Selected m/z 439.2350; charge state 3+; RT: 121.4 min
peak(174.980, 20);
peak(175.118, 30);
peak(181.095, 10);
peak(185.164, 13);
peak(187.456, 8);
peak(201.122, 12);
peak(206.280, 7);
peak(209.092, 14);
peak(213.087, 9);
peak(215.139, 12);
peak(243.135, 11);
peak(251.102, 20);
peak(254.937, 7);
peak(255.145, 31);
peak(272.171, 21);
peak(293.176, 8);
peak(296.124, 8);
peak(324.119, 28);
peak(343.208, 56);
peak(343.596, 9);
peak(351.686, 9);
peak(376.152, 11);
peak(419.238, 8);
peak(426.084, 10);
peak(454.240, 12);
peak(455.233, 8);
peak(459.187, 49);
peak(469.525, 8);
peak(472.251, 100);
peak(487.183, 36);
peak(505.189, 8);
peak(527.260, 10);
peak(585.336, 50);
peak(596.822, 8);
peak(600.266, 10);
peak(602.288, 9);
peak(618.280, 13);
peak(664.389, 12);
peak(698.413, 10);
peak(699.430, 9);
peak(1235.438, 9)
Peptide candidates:
1) EPDYLLLEAPR	0.99
Modifications: none | Formula: C60H94N14O19 | Bonds covered: 7 of 10 | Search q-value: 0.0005 | Protein match: Ferredoxin oxidoreductase alpha subunit (forA2, O67229) | Protein positions: 8-18 | Cleavage: one end was not made by the enzyme | Order not shown by the fragments: E1-Y4
Ion assignments: 175.118 [y1], 209.092 [b2-H2O], 213.087 [internal-PD], 215.139 [internal-LE-CO], 243.135 [internal-LE], 255.145 [y2-NH3], 272.171 [y2], 293.176 [y5++], 324.119 [b3-H2O], 343.208 [y3], 376.152 [internal-PDY], 454.240 [y4-H2O], 455.233 [y4-NH3], 472.251 [y4], 487.183 [b4-H2O], 505.189 [b4], 585.336 [y5], 600.266 [b5-H2O], 618.280 [b5], 698.413 [y6]

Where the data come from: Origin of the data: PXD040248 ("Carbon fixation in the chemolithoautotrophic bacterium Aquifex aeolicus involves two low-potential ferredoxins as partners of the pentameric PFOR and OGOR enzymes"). The biological source of the sample is Aquifex aeolicus. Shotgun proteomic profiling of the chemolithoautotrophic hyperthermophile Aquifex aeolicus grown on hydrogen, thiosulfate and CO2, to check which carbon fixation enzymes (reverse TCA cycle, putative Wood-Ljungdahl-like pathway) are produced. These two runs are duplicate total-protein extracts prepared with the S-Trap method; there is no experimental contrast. Sample details: strain: VF5; material: cells; medium: SME mineral medium with thiosulfate under H2/CO2; time: late exponential phase; extract: total protein extract (5% SDS), S-Trap digestion. Enzymatic digestion was performed using trypsin. Fragment spectra were generated by HCD and measured on Q Exactive.